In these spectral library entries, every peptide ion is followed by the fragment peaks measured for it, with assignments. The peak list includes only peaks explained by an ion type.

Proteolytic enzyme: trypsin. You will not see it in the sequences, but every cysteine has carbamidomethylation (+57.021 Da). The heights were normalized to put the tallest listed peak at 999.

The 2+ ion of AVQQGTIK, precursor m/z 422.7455
844.481|999 (prec)
698.394|32 (b7)
674.383|165 (y6)
657.358|355 (y6-NH3)
656.372|72 (y6-H2O)
546.320|228 (y5)
529.303|71 (y5-NH3)
427.226|32 (b4)
418.266|162 (y4)
415.189|40 (int QQGT)
361.250|38 (y3)
299.168|135 (b3)
260.197|40 (y2)
171.110|163 (b2)
147.111|24 (y1)
143.116|280 (a2)
Reliability: 99%

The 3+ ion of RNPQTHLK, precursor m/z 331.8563
993.572|999 (prec)
734.384|23 (b6)
723.423|89 (y6)
626.358|19 (y5)
609.337|92 (y5-NH3)
597.317|39 (b5)
579.299|39 (b5-H2O)
498.304|207 (y4)
496.266|31 (b4)
481.264|29 (y4-NH3)
397.255|72 (y3)
368.193|66 (b3)
352.197|87 (int THL)
325.851|56 (prec-H2O+++)
271.151|298 (b2)
260.201|56 (y2)
254.129|70 (b2-NH3)
243.155|82 (a2)
147.112|24 (y1)
136.081|24 (b2++)
129.103|23 (y1-H2O)
110.070|42 (imm. H)
Reliability: 99%

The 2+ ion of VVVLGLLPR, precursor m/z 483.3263
866.580|203 (y8)
767.515|907 (y7)
668.457|999 (y6)
555.374|898 (y5)
498.324|101 (y4)
385.243|101 (y3)
334.726|101 (y6++)
298.207|497 (b3)
270.183|101 (int VLG)
Reliability: 99%

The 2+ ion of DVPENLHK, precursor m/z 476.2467
951.490|457 (prec)
737.395|999 (y6)
719.392|42 (y6-H2O)
640.345|32 (y5)
623.308|27 (y5-NH3)
622.316|44 (y5-H2O)
511.288|39 (y4)
494.268|22 (y4-NH3)
341.149|36 (int PEN)
284.164|32 (y2)
215.103|44 (b2)
187.106|147 (a2)
Reliability: 99%

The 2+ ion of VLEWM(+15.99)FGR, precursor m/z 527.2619
1053.534|764 (prec)
954.455|187 (y7)
937.434|47 (y7-NH3)
890.457|141 (y7-CH4SO)
841.372|999 (y6)
777.381|486 (y6-CH4SO)
712.322|555 (y5)
648.333|140 (y5-CH4SO)
462.245|93 (y4-CH4SO)
421.189|70 (y6++)
379.205|279 (y3)
348.157|47 (y5-NH3++)
342.204|47 (b3)
213.160|323 (b2)
185.166|302 (a2)
Reliability: 98%